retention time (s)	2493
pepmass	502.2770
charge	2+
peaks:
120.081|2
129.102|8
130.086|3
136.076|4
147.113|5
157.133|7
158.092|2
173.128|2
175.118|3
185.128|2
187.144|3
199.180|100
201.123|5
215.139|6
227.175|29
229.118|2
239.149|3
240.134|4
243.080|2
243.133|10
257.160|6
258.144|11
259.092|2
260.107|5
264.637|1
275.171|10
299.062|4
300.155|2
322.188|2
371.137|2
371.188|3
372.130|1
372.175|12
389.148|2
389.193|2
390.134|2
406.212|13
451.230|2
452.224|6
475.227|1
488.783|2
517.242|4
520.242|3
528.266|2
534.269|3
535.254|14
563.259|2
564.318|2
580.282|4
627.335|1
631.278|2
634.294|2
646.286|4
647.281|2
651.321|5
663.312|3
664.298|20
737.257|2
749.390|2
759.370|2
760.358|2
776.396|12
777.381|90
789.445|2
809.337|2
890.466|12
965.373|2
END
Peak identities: 147.113 y1; 275.171 y2; 406.212 y3; 535.254 y4; 664.298 y5; 777.381 y6; 389.193 y6²⁺; 890.466 y7; 227.175 b2; 129.102 y1-H2O; 130.086 y1-NH3; 257.160 y2-H2O; 258.144 y2-NH3; 517.242 y4-H2O; 646.286 y5-H2O; 759.370 y6-H2O; 760.358 y6-NH3; 199.180 a2; 215.139 internal-LE-CO; 243.133 internal-LE; 259.092 internal-EQ(+0.98); 260.107 internal-MQ; 372.175 internal-LEQ(+0.98); 389.148 internal-Q(+0.98)MQ; 390.134 internal-EQ(+0.98)M
Peptide: LILEQ(+0.98)MQK
Certainty: 99%
Elemental formula: C44H78N10O14S
Error: -2.5 ppm
Organism: Homo sapiens
Order taken from the database: none

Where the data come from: The sample was sourced from Homo sapiens. Proteins were digested with trypsin. Fragmentation: HCD.